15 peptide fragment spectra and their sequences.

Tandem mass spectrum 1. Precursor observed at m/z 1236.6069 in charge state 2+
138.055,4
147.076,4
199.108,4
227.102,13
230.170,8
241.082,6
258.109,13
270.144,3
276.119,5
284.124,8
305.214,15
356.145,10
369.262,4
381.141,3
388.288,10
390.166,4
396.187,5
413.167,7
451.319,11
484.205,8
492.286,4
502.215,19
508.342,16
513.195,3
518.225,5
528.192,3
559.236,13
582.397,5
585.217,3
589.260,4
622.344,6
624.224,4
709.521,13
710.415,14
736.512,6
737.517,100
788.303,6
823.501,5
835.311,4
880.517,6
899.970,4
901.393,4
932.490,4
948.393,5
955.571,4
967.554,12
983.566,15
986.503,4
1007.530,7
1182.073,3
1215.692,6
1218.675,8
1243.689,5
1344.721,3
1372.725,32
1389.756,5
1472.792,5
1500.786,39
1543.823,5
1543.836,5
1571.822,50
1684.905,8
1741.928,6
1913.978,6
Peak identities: y1 +Q (147.076), y2 +E (276.119), y4 +PE (502.215), y5 +G (559.236), y8 +GGD (788.303), y9 +L (901.393), b1 +[+304.2071]-K[+304.2071] (737.517), b3 +PC[+45.9877] (983.566), b5 +PY (1243.689), b6 +E (1372.725), b7 +Q (1500.786), b8 +A (1571.822), b9 +L (1684.905), b10 +G (1741.928), b11 2+ +G (899.970), b12 +D (1913.978), y2-H2O (258.109), y4-H2O (484.205), a1 (709.521), a3 (955.571), a5 (1215.692), a7 (1472.792), a8 (1543.823), internal PE-CO (199.108), internal PE (227.102), internal GPE (284.124), internal PEE (356.145), internal PYE (390.166), internal GPEE (413.167), internal PYEQ (518.225), internal PYEQA (589.260), intact tag (305.214)
Proposed sequence: [+304.2071]-K[+304.2071]PC[+45.9877]PYEQALGGDGPEEQ (probable, 90%)

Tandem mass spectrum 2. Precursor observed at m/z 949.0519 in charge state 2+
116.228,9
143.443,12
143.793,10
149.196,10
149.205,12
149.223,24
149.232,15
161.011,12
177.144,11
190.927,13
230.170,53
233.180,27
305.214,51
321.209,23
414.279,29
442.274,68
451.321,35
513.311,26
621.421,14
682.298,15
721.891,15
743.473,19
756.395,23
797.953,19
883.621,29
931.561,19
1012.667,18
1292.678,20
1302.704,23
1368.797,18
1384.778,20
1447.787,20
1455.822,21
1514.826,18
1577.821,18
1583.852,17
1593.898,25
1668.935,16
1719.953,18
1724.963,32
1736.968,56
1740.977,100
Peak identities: y1 +K(+304.21) (451.321), y2 +K(+304.21) (883.621), y3 +E (1012.667), y6 +NEE (1384.778), y7 +A (1455.822), b1 +(+304.21)-H (442.274), b2 +A (513.311), b4 +NE (756.395), a1 (414.279), intact tag (305.214)
Proposed sequence: (+304.21)-HANEEEK(+304.21)K(+304.21) (secure, 99%)

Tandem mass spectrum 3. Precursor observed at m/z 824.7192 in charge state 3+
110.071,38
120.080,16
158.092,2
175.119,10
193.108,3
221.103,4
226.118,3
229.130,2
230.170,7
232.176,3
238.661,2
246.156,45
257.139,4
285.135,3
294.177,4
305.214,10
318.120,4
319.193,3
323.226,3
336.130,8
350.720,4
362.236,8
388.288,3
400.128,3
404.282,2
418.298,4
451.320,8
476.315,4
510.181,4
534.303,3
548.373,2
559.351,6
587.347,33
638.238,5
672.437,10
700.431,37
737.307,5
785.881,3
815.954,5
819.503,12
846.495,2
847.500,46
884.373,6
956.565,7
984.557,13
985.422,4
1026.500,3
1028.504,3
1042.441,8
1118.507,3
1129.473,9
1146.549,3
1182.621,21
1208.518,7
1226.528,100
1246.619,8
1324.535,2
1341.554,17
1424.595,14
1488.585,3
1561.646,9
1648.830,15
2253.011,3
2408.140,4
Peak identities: y1 +R (175.119), y2 +A (246.156), y4 +C[+45.9877]D (510.181), y5 +Q (638.238), y6 +V (737.307), y7 +F (884.373), y8 +T (985.422), y9 +G (1042.441), y10 +S (1129.473), y11 +P (1226.528), y12 +D (1341.554), y13 +M[+15.9949] (1488.585), b1 +[+304.2071]-G (362.236), b3 +PQ (587.347), b4 +L (700.431), b5 +F (847.500), b6 +H (984.557), b8 +M[+15.9949]D (1246.619), y1-NH3 (158.092), y2-NH3 (229.130), y11-H2O (1208.518), y12-NH3 (1324.535), y13-CH4SO (1424.595), y14-CH4SO (1561.646), b8-CH4SO (1182.621), b12-H2O 2+ (785.881), a3 (559.351), a4 (672.437), a5 (819.503), a6 (956.565), internal PQ (226.118), internal FH-CO (257.139), internal FH (285.135), internal HM[+15.9949]D (400.128), immonium H (110.071), immonium F (120.080), intact tag (305.214)
Proposed sequence: [+304.2071]-GPQLFHM[+15.9949]DPSGTFVQC[+45.9877]DAR (probable, 90%)

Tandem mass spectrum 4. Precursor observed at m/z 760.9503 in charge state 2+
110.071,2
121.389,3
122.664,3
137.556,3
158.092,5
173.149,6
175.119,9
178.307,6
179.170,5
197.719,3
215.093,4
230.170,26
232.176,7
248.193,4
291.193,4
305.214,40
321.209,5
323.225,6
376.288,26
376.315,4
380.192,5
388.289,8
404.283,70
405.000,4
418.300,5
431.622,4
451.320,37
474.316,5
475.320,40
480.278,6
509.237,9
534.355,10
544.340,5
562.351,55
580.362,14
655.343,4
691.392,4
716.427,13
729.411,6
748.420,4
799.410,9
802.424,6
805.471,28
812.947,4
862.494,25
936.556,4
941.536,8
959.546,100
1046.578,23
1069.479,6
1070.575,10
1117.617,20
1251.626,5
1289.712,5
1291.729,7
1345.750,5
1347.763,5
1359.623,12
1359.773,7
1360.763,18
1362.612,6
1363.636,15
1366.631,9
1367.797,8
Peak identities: y1 +K(+304.21) (451.320), y2 +E (580.362), y4 +PQ (805.471), y5 +G (862.494), y6 +P (959.546), y6 2+ (480.278), y7 +S (1046.578), y8 +A (1117.617), b1 +(+304.21)-V (404.283), b2 +A (475.320), b3 +S (562.351), b5 +PG (716.427), b7 +PQ (941.536), b8 +E (1070.575), y3-NH3 (691.392), b3-H2O (544.340), a1 (376.288), a3 (534.355), internal PGPQ (380.192), internal PGPQE (509.237), intact tag (305.214)
Proposed sequence: (+304.21)-VASPGPQEK(+304.21) (secure, 99%)

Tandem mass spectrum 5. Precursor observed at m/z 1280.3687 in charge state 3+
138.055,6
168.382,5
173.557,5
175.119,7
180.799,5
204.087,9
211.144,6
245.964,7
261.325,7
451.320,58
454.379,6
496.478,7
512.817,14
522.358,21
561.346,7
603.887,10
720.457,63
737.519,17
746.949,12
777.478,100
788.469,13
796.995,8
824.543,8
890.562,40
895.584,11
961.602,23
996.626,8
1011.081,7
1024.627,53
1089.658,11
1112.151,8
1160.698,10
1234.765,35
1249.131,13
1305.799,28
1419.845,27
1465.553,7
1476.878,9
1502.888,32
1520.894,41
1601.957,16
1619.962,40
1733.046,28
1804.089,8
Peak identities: y1 +K(+304.21) (451.320), y2 +A (522.358), y4 +PT (720.457), y5 +G (777.478), y6 +L (890.562), y7 +A (961.602), y8 +Q (1089.658), y9 +A (1160.698), b1 +(+304.21)-K(+304.21) (737.519), b2 +S (824.543), b3 +A (895.584), b4 +E (1024.627), b4 2+ (512.817), b5 2+ +P (561.346), b6 +L (1234.765), b7 +A (1305.799), b8 +N (1419.845), b9 +T (1520.894), b10 +V (1619.962), b11 +L (1733.046), b12 +A (1804.089), b9-H2O (1502.888), b10-H2O (1601.957), a4 (996.626), internal PL (211.144)
Proposed sequence: (+304.21)-K(+304.21)SAEPLANTVLASETEEEGNAQALGPTAK(+304.21) (secure, 99%)

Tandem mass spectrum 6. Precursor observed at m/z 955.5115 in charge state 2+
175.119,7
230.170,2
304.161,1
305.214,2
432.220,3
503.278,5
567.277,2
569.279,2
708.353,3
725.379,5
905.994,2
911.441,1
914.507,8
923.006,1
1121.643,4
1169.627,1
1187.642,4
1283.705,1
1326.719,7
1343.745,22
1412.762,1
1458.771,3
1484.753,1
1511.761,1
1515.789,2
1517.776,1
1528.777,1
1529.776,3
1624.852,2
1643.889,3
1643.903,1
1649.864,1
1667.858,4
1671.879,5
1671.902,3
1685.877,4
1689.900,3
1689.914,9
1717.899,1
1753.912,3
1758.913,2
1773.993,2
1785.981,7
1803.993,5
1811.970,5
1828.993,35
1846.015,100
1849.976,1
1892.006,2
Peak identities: y1 +R (175.119), y2 +E (304.161), y3 +Q (432.220), y5 +HR (725.379), y7 +GE (911.441), y8 +K(+304.21) (1343.745), y9 +D (1458.771), b2 +(+304.21)-M(+15.99)D (567.277), y5-NH3 (708.353), y8-NH3 (1326.719), b2-CH4SO (503.278), b5-CH4SO (1121.643), b9-CH4SO (1671.902), b9-H2O (1717.899), intact tag (305.214)
Proposed sequence: (+304.21)-M(+15.99)DK(+304.21)GEHRQER (secure, 99%)

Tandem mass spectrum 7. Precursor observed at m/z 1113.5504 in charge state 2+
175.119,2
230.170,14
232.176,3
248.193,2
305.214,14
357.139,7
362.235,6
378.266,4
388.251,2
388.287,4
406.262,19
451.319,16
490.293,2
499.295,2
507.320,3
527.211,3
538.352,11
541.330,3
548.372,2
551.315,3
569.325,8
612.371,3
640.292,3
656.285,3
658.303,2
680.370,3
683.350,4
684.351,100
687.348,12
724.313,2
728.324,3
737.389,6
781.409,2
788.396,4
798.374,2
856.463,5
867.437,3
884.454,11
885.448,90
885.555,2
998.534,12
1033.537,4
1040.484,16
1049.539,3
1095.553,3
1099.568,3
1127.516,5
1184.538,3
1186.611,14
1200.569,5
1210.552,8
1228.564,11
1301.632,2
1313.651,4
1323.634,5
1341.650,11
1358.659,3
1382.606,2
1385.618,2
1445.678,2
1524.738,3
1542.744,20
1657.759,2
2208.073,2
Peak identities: y1 +K[+304.2071] (451.319), y2 +S (538.352), y3 +C[+45.9877] (687.348), y4 +T (788.396), y5 +P (885.448), y6 +L (998.534), y8 +ST (1186.611), y9 +D (1301.632), y10 +G (1358.659), y12 +PS (1542.744), y13 +D (1657.759), b1 +[+304.2071]-T (406.262), b2 +Y (569.325), b3 +D (684.351), b4 +P (781.409), b7 +SGD (1040.484), b8 +S (1127.516), b9 +T (1228.564), b10 +L (1341.650), y5-H2O (867.437), y12-H2O (1524.738), b2-H2O (551.315), b9-H2O (1210.552), b10-H2O (1323.634), a1 (378.266), a2 (541.330), a9 (1200.569), a10 (1313.651), internal DPSG (357.139), intact tag (305.214)
Proposed sequence: [+304.2071]-TYDPSGDSTLPTC[+45.9877]SK[+304.2071] (probable, 90%)

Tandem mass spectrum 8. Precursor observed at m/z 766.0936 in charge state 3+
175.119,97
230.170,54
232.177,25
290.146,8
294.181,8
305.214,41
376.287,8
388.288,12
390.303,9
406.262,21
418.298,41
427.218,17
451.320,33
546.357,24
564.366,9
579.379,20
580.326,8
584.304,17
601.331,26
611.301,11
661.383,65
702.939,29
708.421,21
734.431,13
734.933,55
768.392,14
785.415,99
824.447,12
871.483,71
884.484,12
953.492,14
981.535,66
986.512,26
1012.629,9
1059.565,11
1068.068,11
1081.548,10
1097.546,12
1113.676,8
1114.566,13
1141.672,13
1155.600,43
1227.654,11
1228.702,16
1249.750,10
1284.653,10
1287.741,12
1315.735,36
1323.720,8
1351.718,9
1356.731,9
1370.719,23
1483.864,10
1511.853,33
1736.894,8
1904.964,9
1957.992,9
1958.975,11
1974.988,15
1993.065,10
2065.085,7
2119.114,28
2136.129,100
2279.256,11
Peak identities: y1 +R (175.119), y2 +D (290.146), y5 +PTL (601.331), y7 +PS (785.415), y8 +V (884.484), y9 +P (981.535), y11 +SS (1155.600), y12 +E (1284.653), b1 +(+304.21)-T (406.262), b3 +SS (580.326), b4 +K(+304.21) (1012.629), b5 +E (1141.672), b6 +S (1228.702), b7 +S (1315.735), b9 +PV (1511.853), y5-NH3 (584.304), y7-NH3 (768.392), a5 (1113.676), a7 (1287.741), a9 (1483.864), internal PVP (294.181), internal PTLD (427.218), internal PSPTLD (611.301), intact tag (305.214)
Proposed sequence: (+304.21)-TSSK(+304.21)ESSPVPSPTLDR (secure, 99%)

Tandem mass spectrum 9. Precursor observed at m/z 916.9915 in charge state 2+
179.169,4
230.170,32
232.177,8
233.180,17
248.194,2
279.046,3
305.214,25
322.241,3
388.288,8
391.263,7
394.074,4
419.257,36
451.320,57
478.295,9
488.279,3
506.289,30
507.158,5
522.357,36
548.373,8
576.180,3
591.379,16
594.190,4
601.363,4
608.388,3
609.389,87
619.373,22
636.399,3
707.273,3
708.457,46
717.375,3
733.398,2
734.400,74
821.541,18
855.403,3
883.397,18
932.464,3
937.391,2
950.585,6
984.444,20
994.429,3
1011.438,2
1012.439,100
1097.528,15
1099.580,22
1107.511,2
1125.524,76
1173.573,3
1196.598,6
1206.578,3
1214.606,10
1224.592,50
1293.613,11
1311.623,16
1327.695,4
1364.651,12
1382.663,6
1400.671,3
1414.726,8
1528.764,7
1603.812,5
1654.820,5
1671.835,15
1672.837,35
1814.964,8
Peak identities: y1 +K[+304.2071] (451.320), y2 +A (522.357), y3 +S (609.389), y4 +V (708.457), y5 +I (821.541), y6 +E (950.585), y7 +C[+45.9877] (1099.580), y8 +D (1214.606), y9 +L (1327.695), y10 +S (1414.726), b1 +[+304.2071]-N (419.257), b2 +S (506.289), b3 +L (619.373), b4 +D (734.400), b5 +C[+45.9877] (883.397), b6 +E (1012.439), b7 +I (1125.524), b8 +V (1224.592), b9 +S (1311.623), b10 +A (1382.663), y8-H2O (1196.598), b2-H2O (488.279), b3-H2O (601.363), b4-NH3 (717.375), b6-H2O (994.429), b7-H2O (1107.511), b8-H2O (1206.578), b9-H2O (1293.613), b10-H2O (1364.651), a1 (391.263), a2 (478.295), a3 (591.379), a5 (855.403), a6 (984.444), a7 (1097.528), internal C[+45.9877]E (279.046), internal DC[+45.9877]E (394.074), internal LDC[+45.9877]E (507.158), intact tag (305.214)
Proposed sequence: [+304.2071]-NSLDC[+45.9877]EIVSAK[+304.2071] (probable, 90%)

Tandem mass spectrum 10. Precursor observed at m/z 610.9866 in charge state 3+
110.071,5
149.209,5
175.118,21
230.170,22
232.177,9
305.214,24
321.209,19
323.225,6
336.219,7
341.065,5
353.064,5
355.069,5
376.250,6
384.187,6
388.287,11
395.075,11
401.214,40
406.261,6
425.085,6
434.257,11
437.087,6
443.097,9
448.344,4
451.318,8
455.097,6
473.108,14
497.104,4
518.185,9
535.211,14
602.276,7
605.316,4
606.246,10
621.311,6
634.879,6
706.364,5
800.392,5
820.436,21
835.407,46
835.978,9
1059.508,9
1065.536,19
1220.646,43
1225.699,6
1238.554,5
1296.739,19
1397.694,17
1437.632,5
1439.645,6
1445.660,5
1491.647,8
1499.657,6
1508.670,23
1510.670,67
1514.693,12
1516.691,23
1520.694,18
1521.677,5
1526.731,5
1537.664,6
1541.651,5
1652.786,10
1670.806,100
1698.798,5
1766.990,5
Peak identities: y1 +R (175.118), y4 +PNC[+45.9877] (535.211), y5 +A (606.246), y10 (1397.694), b1 +[+304.2071]-E (434.257), b4 +TGN (706.364), b6 +SK[+304.2071] (1225.699), b7 +A (1296.739), y4-NH3 (518.185), a1 (406.261), precursor-NH3 3+ (605.316), intact tag (305.214)
Proposed sequence: [+304.2071]-ETGNSK[+304.2071]APNC[+45.9877]R (probable, 90%)

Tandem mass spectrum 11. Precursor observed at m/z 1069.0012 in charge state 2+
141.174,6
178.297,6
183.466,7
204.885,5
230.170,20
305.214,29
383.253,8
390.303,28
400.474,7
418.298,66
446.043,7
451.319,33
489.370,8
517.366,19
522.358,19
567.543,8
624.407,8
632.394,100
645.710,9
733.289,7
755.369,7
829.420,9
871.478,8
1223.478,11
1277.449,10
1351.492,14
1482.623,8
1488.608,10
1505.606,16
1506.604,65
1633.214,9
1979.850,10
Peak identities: y1 +K[+304.2071] (451.319), y2 +A (522.358), y5 +C[+45.9877]GT (829.420), y11 (1505.606), b1 +[+304.2071]-L (418.298), b2 +V (517.366), b3 +D (632.394), a1 (390.303), a2 (489.370), intact tag (305.214)
Proposed sequence: [+304.2071]-LVDPGEEC[+45.9877]DC[+45.9877]GTAK[+304.2071] (probable, 90%)

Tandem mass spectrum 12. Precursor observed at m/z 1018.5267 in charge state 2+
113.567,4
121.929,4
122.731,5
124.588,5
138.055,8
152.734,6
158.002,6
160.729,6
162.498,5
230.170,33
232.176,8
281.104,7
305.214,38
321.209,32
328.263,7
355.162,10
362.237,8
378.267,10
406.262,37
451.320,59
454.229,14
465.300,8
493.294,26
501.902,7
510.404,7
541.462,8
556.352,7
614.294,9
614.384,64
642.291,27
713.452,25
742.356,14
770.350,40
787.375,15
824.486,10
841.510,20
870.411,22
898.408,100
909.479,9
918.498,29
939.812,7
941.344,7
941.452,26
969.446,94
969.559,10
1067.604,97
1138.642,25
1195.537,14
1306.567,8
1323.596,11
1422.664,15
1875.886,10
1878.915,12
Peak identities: y1 +K[+304.2071] (451.320), y2 +Y (614.384), y3 +V (713.452), y4 +Q (841.510), y6 +PE (1067.604), y7 +A (1138.642), b1 +[+304.2071]-T (406.262), b2 +S (493.294), b3 +C[+45.9877] (642.291), b4 +Q (770.350), b5 +Q (898.408), b6 +A (969.446), b8 +PE (1195.537), b9 +Q (1323.596), b10 +V (1422.664), y4-NH3 (824.486), b9-NH3 (1306.567), a1 (378.267), a2 (465.300), a3 (614.294), a4 (742.356), a5 (870.411), a6 (941.452), internal PEQ (355.162), internal PEQV (454.229), intact tag (305.214)
Proposed sequence: [+304.2071]-TSC[+45.9877]QQAPEQVYK[+304.2071] (probable, 90%)

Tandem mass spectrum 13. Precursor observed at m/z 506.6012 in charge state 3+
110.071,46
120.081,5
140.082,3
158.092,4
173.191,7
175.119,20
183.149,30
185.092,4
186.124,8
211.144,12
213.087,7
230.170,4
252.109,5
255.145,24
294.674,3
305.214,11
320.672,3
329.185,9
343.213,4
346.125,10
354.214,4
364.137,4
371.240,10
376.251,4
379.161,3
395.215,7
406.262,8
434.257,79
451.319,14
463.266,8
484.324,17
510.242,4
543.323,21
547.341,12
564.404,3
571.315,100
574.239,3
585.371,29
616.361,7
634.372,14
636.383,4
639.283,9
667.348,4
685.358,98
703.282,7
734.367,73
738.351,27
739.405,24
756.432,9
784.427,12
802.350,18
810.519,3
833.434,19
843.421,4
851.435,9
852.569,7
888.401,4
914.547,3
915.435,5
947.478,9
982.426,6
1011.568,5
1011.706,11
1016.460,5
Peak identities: y1 +R (175.119), y3 +VP (371.240), y3 2+ (186.124), y4 +L (484.324), y5 +T (585.371), y6 +C[+45.9877] (734.367), y7 +V (833.434), y8 +N (947.478), b1 +[+304.2071]-E (434.257), b2 +H (571.315), b3 +N (685.358), b4 +V (784.427), y1-NH3 (158.092), y2-NH3 (255.145), y3-NH3 (354.214), b3-H2O (667.348), b6-H2O (1016.460), a1 (406.262), a2 (543.323), a4 (756.432), internal HN (252.109), internal C[+45.9877]TL-H2O (346.125), internal C[+45.9877]TL (364.137), immonium H (110.071), intact tag (305.214)
Proposed sequence: [+304.2071]-EHNVC[+45.9877]TLVPR (probable, 90%)

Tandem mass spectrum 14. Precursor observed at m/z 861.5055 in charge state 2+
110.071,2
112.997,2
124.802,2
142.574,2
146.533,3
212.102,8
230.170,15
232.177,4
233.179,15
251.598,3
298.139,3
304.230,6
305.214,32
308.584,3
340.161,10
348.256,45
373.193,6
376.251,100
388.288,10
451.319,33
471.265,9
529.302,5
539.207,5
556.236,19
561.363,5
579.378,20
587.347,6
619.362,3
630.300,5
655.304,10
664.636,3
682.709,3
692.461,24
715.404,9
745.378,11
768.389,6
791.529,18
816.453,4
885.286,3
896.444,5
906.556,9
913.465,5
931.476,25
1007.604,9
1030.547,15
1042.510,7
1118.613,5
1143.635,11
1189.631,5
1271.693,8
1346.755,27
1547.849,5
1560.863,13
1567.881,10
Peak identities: y1 +K(+304.21) (451.319), y2 +Q (579.378), y3 +L (692.461), y4 +V (791.529), y5 +D (906.556), y6 +T (1007.604), y9 +PNQ (1346.755), b1 +(+304.21)-A (376.251), b3 +PN (587.347), b4 +Q (715.404), b5 +T (816.453), b6 +D (931.476), b7 +V (1030.547), b8 +L (1143.635), b9 +Q (1271.693), y2-H2O (561.363), b6-H2O (913.465), a1 (348.256), internal PN (212.102), internal PNQ (340.161), internal PNQTD (556.236), internal PNQTDV (655.304), intact tag (305.214)
Proposed sequence: (+304.21)-APNQTDVLQK(+304.21) (secure, 99%)

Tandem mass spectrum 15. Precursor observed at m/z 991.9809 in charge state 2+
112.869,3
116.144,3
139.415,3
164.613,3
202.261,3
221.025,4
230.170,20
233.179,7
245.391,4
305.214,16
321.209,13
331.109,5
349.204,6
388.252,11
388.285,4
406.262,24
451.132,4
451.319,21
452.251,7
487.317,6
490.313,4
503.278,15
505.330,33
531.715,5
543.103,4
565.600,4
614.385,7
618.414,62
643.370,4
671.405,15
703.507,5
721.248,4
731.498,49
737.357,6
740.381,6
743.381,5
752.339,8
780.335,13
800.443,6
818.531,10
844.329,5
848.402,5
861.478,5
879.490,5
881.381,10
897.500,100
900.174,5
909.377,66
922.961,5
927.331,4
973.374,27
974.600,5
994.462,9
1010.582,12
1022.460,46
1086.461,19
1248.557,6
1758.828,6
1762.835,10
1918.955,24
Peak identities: y1 +K[+304.2071] (451.319), y2 +Y (614.385), y3 +G (671.405), y4 +E (800.443), y5 +P (897.500), y6 +I (1010.582), b1 +[+304.2071]-M[+15.9949] (452.251), b4 +DC[+45.9877]Q (844.329), b5 +E (973.374), b6 +I (1086.461), y5-H2O (879.490), b2-CH4SO (503.278), b4-CH4SO (780.335), b5-CH4SO (909.377), b6-CH4SO (1022.460), b8-CH4SO (1248.557), intact tag (305.214)
Proposed sequence: [+304.2071]-M[+15.9949]DC[+45.9877]QEIPEGYK[+304.2071] (probable, 90%)

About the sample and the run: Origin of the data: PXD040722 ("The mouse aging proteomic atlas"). The origin of the sample is Mus musculus. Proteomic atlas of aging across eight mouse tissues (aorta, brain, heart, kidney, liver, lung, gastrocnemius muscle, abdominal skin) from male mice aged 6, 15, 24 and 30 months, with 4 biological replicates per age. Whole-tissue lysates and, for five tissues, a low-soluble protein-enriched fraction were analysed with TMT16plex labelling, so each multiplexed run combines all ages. Proteins were proteolysed with trypsin. For these measurements the instrument was Orbitrap Fusion Lumos.